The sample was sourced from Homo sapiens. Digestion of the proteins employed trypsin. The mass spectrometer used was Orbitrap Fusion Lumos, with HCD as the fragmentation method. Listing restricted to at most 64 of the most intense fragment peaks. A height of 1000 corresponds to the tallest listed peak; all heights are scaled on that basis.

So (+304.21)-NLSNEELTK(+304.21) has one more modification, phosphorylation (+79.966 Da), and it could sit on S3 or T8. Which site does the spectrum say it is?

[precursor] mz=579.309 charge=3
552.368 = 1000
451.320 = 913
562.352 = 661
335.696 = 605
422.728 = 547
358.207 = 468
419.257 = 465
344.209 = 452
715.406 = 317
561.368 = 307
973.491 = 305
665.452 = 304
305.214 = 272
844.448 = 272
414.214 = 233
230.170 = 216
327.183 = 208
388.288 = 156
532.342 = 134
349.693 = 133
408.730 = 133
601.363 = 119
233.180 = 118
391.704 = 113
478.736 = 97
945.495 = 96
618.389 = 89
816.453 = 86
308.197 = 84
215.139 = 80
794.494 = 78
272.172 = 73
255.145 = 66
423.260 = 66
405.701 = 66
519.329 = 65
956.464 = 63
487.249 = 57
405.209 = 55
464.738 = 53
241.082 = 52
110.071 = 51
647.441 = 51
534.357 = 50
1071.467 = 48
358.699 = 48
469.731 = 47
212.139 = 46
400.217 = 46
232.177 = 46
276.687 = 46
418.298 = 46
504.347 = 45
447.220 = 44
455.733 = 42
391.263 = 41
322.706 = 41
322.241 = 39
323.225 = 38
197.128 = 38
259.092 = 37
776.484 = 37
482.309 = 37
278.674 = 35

The site is S3: (+304.21)-NLS(+79.97)NEELTK(+304.21). Checked against y2 at 552.368, y3 at 665.452 and y4 at 794.494: S3 fits, no fit for T8.

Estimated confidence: very high, 99%
Peak identities: y2 (552.368); y1 (451.320); b1 (419.257); b4-H3PO4 (715.406); b6-H3PO4 (973.491); y3 (665.452); cleaved tag (305.214); b5-H3PO4 (844.448); b2 (532.342); b3-H3PO4 (601.363); y4 (794.494); y3-H2O (647.441); y2-H2O (534.357); b6 (1071.467); y2^2 (276.687); a2 (504.347); a1 (391.263); y4-H2O (776.484)